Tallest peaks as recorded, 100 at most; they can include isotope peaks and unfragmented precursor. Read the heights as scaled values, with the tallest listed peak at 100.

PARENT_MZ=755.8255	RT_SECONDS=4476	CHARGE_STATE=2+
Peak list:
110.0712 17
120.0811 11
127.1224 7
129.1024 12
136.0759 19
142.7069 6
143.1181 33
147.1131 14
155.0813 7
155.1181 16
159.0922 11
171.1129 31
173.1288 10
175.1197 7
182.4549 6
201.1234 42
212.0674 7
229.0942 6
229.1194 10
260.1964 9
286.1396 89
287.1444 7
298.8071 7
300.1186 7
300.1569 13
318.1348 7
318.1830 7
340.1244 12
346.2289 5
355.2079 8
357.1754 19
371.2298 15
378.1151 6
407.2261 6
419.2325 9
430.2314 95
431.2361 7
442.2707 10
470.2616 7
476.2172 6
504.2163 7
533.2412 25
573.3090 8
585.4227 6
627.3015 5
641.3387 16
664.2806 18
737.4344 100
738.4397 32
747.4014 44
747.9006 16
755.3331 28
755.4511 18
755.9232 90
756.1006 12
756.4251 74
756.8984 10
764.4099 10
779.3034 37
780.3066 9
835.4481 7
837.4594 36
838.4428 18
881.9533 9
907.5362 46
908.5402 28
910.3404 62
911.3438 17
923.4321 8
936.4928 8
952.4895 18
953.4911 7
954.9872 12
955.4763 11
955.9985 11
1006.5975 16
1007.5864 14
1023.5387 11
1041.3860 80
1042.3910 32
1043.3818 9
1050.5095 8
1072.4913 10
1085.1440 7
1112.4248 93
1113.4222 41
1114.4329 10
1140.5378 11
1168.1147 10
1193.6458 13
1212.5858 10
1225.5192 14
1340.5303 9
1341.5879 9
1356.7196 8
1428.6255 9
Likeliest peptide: GLDIAMMDMCPGEK
Reliability: 99%
Formula: C61H103N15O21S4; Precursor mass error: +1.9 ppm; Explained intensity: 43%; Protein: Peptidyl-prolyl cis-trans isomerase FKBP7 (Fkbp7, O54998)
Identified fragments: y1-18 (129.1024), a2 (143.1181), y1 (147.1131), int(PG) (155.0813), b2 (171.1129), int(LD-28) (201.1234), int(LD) (229.1194), b3 (286.1396), b3+i (287.1444), int(DIA) (300.1569), int(MMD) (378.1151), y4 (430.2314), y4+i (431.2361), b5 (470.2616), y5 (533.2412), y6 (664.2806), y7 (779.3034), y7+i (780.3066), y8 (910.3404), y8+i (911.3438), y9 (1041.3860), y9+i (1042.3910), y10 (1112.4248), y10+i (1113.4222), y10+2i (1114.4329), y11 (1225.5192), y12 (1340.5303)

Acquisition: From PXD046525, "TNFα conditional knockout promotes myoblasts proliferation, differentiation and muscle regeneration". This one is from Mus musculus. Experimental condition: material: primary myoblasts; genotype: floxed control (Tnf flox); time: 2 days differentiation; extract: nuclear protein fraction. Protease used: trypsin. Instrument: Orbitrap Exploris 480, HCD.